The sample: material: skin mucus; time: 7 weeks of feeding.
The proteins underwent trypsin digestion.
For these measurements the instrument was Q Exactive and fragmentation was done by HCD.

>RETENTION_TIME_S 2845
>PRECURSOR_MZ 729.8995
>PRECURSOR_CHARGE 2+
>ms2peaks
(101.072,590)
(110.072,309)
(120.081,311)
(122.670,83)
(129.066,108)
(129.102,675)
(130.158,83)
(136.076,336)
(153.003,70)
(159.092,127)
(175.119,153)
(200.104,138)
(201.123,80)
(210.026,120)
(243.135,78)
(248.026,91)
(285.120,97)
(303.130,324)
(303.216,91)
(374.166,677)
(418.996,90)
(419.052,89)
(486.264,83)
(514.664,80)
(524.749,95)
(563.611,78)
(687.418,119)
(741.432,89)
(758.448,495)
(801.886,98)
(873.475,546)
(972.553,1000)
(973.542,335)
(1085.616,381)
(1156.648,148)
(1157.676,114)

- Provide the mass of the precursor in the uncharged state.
  Computed: 1457.784 Da. Method: (m/z − 1.00728) × 2.

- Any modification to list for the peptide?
  None.

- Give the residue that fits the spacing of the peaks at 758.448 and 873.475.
  The distance between the peaks is 115.027, which fits the residue mass of aspartate (D), 115.027.

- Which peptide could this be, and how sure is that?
  1) SSQAIVDAALNTLR (prob. 99%)

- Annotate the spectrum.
  - 175.119: y1
- 687.418: y6
- 758.448: y7
- 873.475: y8
- 972.553: y9
- 1085.616: y10
- 1156.648: y11
- 303.130: b3
- 374.166: b4
- 486.264: y4-NH3
- 741.432: y7-NH3
- 285.120: b3-H2O
- 200.104: int QA
- 101.072: imm. Q